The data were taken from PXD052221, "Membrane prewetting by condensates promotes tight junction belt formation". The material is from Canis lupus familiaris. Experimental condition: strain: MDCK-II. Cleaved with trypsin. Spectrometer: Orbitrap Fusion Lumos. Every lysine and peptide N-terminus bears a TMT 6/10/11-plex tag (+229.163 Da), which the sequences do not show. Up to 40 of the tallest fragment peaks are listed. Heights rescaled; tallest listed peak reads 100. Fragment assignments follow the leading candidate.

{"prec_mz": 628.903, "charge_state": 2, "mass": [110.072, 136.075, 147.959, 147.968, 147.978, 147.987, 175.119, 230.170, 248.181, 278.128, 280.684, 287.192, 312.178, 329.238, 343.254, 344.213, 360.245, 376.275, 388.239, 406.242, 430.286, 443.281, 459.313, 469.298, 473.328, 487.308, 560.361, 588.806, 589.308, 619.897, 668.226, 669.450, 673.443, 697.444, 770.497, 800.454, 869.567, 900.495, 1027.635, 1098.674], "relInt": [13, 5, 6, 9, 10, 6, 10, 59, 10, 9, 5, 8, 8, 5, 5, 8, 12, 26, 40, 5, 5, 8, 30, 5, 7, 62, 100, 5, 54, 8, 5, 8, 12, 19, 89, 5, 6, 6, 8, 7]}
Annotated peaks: y1 = 376.275 | y3 = 560.361 | y4 = 673.443 | y5 = 770.497 | y6 = 869.567 | b1 = 287.192 | b2 = 388.239 | b3 = 487.308 | b5 = 697.444 | b3-H2O = 469.298 | a2 = 360.245 | a3 = 459.313 | a5 = 669.450 | prec-H2O++ = 619.897 | tag ion = 230.170
Top candidate: GTVPLPSK (0.99)
PTMs: only the fixed ones
Calculated mass: 1255.7906 Da
Share of listed intensity explained: 69%
Observed mass: 1255.791 Da